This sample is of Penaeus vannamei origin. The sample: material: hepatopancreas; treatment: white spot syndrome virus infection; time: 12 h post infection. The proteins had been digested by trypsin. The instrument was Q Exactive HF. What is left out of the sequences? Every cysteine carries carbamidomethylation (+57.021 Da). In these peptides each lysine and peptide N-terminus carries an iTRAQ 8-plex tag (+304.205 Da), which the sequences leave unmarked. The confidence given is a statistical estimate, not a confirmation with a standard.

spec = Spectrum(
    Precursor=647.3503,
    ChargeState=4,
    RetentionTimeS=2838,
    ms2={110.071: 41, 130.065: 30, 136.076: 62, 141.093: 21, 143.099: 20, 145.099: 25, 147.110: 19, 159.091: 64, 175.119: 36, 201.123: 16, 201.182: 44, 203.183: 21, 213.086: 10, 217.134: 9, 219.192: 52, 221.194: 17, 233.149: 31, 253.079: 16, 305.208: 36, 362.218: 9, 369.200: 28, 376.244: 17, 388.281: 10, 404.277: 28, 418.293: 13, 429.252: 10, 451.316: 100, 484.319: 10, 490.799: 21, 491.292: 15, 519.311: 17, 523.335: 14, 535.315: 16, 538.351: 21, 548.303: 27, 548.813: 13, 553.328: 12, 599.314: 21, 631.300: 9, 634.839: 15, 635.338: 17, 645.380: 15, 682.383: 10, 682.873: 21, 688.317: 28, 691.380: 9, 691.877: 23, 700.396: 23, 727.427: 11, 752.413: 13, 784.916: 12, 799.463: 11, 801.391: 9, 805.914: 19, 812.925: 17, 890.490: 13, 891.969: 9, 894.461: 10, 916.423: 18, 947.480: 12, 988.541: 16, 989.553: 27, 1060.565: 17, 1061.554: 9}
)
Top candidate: FTFVYGYDEN[+0.9840]KEPIVR (prob. 0.90)
Modifications: deamidation on N10; Calculated monoisotopic mass: 2585.3627 Da; Precursor mass error: +3.6 ppm; Explained intensity: 17%; Bonds covered: 8 of 15
Peak identities:
136.076: imm Y
175.119: y1
484.319: y4
523.335: y6^2
535.315: b2-18
553.328: b2
645.380: y8^2
682.383: b3-18
700.396: b3
799.463: b4
812.925: y11^2
894.461: y12^2